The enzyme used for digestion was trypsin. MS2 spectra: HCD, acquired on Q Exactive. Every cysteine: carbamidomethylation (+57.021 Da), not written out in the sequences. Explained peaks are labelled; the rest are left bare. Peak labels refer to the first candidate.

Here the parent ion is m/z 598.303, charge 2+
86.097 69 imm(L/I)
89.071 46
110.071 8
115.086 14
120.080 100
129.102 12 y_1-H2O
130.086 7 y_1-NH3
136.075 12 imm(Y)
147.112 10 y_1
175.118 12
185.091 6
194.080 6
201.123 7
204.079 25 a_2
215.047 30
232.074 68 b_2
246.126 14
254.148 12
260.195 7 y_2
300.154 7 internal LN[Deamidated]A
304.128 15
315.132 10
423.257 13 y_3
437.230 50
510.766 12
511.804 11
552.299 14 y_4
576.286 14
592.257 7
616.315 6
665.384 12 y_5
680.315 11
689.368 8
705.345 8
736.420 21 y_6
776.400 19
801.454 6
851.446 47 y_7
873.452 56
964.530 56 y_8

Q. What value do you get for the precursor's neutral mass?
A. Using (m/z − 1.00728) × 2, the mass is 1194.591 Da.

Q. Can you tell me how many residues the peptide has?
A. A total of 10 residues.

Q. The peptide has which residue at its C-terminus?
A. Residue: lysine (K).

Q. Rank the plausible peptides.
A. ACLN[Deamidated]AIEYLK
Chance of being right: 99%